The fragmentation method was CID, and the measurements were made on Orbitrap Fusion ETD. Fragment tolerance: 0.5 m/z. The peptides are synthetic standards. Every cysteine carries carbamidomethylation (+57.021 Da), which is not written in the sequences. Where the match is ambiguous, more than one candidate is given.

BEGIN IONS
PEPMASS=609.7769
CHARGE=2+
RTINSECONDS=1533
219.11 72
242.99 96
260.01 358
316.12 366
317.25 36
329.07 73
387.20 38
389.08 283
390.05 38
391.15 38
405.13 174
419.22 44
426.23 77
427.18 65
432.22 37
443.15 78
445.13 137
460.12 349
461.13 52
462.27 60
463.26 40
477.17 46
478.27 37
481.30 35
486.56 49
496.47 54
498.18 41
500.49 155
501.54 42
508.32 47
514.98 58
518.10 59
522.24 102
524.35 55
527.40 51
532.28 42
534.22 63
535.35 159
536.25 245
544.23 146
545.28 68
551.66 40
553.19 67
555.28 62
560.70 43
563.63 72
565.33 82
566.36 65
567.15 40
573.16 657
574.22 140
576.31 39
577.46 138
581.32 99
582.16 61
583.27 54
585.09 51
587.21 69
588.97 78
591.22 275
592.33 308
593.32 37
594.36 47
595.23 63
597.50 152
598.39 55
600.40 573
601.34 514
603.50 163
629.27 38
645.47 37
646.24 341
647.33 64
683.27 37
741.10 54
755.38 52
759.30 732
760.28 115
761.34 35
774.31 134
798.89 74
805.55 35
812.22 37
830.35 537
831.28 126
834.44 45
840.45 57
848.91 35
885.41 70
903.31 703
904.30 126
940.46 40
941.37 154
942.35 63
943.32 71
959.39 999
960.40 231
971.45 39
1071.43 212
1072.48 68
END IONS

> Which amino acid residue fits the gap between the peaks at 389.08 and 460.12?
Subtraction gives 71.04, which matches the residue mass of alanine (A) (71.04).

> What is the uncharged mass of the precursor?
Neutral mass: 1217.539 Da; formula: (m/z − 1.00728) × 2.

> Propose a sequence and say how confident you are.
MQEAWKEPAE
How sure: near certain

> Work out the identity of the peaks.
219.11 [y2], 242.99 [b2-NH3], 260.01 [b2], 316.12 [y3], 389.08 [b3], 390.05 [b3+i], 432.22 [a4], 443.15 [b4-NH3], 445.13 [y4], 460.12 [b4], 461.13 [b4+i], 535.35 [y9-H2O^2], 536.25 [b9^2], 544.23 [y9^2], 555.28 [y5-H2O], 573.16 [y5], 574.22 [y5+i], 600.40 [precursor-H2O^2], 629.27 [b5-NH3], 646.24 [b5], 647.33 [b5+i], 759.30 [y6], 760.28 [y6+i], 774.31 [b6], 830.35 [y7], 831.28 [y7+i], 885.41 [b7-H2O], 903.31 [b7], 904.30 [b7+i], 941.37 [y8-H2O], 959.39 [y8], 960.40 [y8+i], 1071.43 [b9], 1072.48 [b9+i]

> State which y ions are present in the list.
y2, y3, y4, y5, y6, y7, y8 and y9.

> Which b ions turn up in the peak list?
b2, b3, b4, b5, b6, b7 and b9.

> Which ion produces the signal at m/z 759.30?
The peak at m/z 759.30 is the ion y6, which here means the last 6 residues (WKEPAE), charge 1+.

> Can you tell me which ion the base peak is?
The peak at m/z 959.39 is assigned to y8, which represents the last 8 residues (EAWKEPAE), charge 1+.